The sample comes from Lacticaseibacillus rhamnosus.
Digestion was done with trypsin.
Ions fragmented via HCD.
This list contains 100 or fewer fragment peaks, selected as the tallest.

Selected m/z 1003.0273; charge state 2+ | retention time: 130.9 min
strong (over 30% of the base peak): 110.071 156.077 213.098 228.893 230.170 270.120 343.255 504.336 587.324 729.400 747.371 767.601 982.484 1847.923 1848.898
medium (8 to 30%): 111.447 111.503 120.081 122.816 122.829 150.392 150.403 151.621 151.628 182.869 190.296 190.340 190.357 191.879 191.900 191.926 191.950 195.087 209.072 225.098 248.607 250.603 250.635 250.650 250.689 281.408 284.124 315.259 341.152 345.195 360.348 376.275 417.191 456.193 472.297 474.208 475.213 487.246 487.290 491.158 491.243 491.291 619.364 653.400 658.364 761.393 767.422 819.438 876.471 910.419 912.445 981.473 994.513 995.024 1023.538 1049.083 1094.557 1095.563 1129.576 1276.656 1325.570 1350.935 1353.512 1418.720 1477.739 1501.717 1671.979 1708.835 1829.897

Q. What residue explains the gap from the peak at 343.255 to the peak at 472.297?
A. The gap comes to 129.042. The residue that fits is glutamate (E), residue mass 129.043.

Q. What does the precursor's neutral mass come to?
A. By the relation M = (m/z − 1.00728) × 2, M is 2004.040 Da.

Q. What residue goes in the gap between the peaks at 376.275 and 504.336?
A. The difference is 128.061, which corresponds to glutamine (Q), residue mass 128.059.

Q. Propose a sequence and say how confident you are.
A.
#1 [+229.1629]-LEDAAFFYAEDQK[+229.1629]	high

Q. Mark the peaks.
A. 230.170 (whole tag) | 504.336 (y2) | 587.324 (b3) | 729.400 (b5) | 343.255 (b1) | 658.364 (b4) | 876.471 (b6) | 1418.720 (y10) | 1501.717 (b11) | 315.259 (a1) | 819.438 (y5) | 1129.576 (y7) | 472.297 (b2) | 120.081 (imm F) | 1023.538 (b7) | 994.513 (prec-17(2+)) | 1276.656 (y8) | 376.275 (y1) | 619.364 (y3)

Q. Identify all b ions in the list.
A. b1, b2, b3, b4, b5, b6, b7 and b11.

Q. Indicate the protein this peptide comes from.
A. Glycine--tRNA ligase beta subunit (glyS, A0AAP8LWQ1), residues 323 to 335.

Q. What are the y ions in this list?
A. y1, y2, y3, y5, y7, y8 and y10.

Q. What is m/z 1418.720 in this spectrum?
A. Assignment for m/z 1418.720: y10, i.e. the last 10 residues (AAFFYAEDQK), charge 1+.